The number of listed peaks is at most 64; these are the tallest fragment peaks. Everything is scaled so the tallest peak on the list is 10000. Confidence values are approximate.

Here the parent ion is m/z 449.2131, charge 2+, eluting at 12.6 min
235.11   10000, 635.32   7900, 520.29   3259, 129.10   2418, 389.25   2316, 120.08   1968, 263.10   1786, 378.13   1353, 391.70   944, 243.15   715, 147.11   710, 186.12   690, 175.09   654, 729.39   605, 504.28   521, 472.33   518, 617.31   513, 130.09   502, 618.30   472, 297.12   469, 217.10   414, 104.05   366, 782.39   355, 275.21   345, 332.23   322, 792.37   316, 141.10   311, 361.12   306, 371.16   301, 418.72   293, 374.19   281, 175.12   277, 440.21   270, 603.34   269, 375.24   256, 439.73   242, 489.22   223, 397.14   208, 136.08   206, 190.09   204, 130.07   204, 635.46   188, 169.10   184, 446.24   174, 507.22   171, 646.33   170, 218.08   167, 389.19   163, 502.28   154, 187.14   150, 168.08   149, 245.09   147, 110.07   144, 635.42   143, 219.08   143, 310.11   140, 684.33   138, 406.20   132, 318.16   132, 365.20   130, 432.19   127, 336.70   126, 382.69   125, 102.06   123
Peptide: DFDMGGKK
Confidence: almost certain, 99%
Modifications: none
Precursor mass error: +6.1 ppm
Explained intensity: 79%
Cleavages seen: 7 of 7
Protein: inorganic diphosphatase (C3Y92_11915, A0A4P6HRG7)
Position in protein: 205-212
Neutral mass: 896.412 Da
Residues the ladder does not order: none
Assigned peaks:
ion	m/z
y1	147.11
y2	275.21
y3	332.23
y4	389.25
y5	520.29
y6	635.32
y6++	318.16
y7	782.39
y7++	391.70
b2	263.10
b3	378.13
y1-H2O	129.10
y1-NH3	130.09
y6-H2O	617.31
y7-H2O++	382.69
b2-H2O	245.09
a2	235.11
int GK	186.12
int GGK	243.15
int DMGG	361.12
int MGGK	374.19
immonium M	104.05
immonium F	120.08

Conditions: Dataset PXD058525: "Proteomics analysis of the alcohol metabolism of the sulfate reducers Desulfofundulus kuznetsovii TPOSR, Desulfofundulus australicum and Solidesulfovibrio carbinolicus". Conditions of this sample: material: cells; genotype: wild type; treatment: electron donor: methanol; dose: 20 mM; medium: sulfate basal medium with cobalt and vitamin B12; time: mid-exponential phase. The peptides come from proteins digested with trypsin. Note that the data were acquired on Orbitrap Exploris 480 with HCD fragmentation.